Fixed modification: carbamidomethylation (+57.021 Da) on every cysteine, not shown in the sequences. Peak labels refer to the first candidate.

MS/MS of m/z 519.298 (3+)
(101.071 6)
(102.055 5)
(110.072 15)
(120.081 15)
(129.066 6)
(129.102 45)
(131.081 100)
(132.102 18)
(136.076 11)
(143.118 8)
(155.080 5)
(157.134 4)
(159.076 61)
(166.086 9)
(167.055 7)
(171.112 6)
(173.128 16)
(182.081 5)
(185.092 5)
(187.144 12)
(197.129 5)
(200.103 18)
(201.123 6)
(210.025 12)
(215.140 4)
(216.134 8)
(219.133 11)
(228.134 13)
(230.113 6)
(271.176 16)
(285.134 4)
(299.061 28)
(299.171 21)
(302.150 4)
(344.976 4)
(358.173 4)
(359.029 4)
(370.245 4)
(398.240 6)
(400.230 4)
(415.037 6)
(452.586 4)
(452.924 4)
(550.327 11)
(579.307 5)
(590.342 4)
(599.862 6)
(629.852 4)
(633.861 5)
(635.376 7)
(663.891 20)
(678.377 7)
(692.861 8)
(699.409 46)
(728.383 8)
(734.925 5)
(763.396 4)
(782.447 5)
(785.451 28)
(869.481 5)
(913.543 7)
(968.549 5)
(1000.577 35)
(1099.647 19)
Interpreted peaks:
132.10,y1 +L
219.13,y2 +S
785.45,y7
913.54,y8 +K
1000.58,y9 +S
1099.65,y10 +V
550.33,y10 2+
599.86,y11 2+ +V
635.38,y12 2+ +A
663.89,y13 2+ +G
699.41,y14 2+ +A
734.93,y15 2+ +A
159.08,b2 +SA
230.11,b3 +A
358.17,b5 +GA
633.86,b13 2+
201.12,y2-H2O
131.08,a2
101.07,AG-CO internal
129.07,AG internal
143.12,AV-CO internal
171.11,AV internal
200.10,AAG internal
216.13,SK internal
228.13,GAV internal
299.17,AGAV internal
102.06,imm. E
Assignment: SAAGAVVSKPREIASL (confidence 0.99)
Mods: none
Molecular formula: C67H118N20O22
Calculated mass: 1554.8730 Da
Matched intensity: 61%
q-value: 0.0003
Protein: Transmembrane and coiled-coil domains protein 1 (TMCC1, O94876)
Protein positions: 360-375
Termini: one end was not made by the enzyme
Order taken from the database: P10-I13

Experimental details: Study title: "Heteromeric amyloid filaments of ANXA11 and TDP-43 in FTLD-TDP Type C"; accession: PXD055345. Species of origin: Homo sapiens. Experimental condition: material: prefrontal cortex, sarkosyl-insoluble filament extract; clinical group: FTLD-TDP type C; extract: sarkosyl-insoluble, chymotrypsin digest; fraction: 3. Protease used: chymotrypsin. Run on Q Exactive Plus, fragmented with HCD.